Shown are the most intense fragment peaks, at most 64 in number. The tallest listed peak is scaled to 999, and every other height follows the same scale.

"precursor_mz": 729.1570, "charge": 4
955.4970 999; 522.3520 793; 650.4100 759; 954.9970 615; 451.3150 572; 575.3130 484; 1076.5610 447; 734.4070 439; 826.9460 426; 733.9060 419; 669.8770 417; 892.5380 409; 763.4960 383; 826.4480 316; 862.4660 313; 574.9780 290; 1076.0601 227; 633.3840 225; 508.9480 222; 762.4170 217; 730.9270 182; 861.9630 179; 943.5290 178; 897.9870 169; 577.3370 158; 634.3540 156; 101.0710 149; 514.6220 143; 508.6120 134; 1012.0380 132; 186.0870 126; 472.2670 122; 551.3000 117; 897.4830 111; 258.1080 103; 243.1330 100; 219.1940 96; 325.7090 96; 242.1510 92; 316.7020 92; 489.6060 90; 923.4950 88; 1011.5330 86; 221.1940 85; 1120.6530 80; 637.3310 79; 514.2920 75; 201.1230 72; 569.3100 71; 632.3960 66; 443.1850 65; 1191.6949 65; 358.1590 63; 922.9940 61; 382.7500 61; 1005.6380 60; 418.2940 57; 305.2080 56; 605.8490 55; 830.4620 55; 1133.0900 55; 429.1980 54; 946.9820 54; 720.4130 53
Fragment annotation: imm Q (101.07); int(QG) (186.09); int(IQ) (242.15); int(IE) (243.13); int(AAD) (258.11); y3^2 (325.71); int(DIE) (358.16); b1 (418.29); int(ADIE) (429.20); y1 (451.32); b5^2 (472.27); y2 (522.35); b7^2 (577.34); b8^2 (605.85); y3-NH3 (633.38); b9^2 (634.35); y3 (650.41); b10^2 (669.88); b11^2 (733.91); b11^2 isotope (734.41); b12^2 (762.42); y4 (763.50); b13^2 (826.45); b13^2 isotope (826.95); b14^2 (861.96); b14^2 isotope (862.47); y5 (892.54); b15^2 (897.48); b15^2 isotope (897.99); b5 (943.53); b16^2 (955.00); b16^2 isotope (955.50); b17^2 (1011.53); b17^2 isotope (1012.04); b18^2 (1076.06); b18^2 isotope (1076.56); y7 (1120.65); y8 (1191.69)
Shortlist:
1. (itraq8)-IM(ox)IHQPLGGAQGQAADIEIQAK(itraq8) [secure]
PTMs: an iTRAQ 8-plex tag on the N-terminus, oxidation on M2 and an iTRAQ 8-plex tag on K22
Elemental formula: C113[13C]14H213N35[15N]2O38S
Monoisotopic mass: 2912.6003 Da
Error: -0.5 ppm
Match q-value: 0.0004
Protein match: ATP-dependent Clp protease proteolytic subunit (PTTT1_LOCUS34714, A0A8J9X4G3)
Position in protein: 53-74
Residues whose order the peaks leave open: M2-Q5, P6-L7

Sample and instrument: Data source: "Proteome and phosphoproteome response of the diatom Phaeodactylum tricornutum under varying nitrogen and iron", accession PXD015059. The sample material stems from Phaeodactylum tricornutum. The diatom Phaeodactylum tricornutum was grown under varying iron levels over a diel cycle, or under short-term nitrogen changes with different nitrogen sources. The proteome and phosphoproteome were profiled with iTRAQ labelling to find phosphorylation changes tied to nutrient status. Conditions of this sample: material: cells. The proteins underwent trypsin digestion. The peptides were measured on LTQ Orbitrap Velos.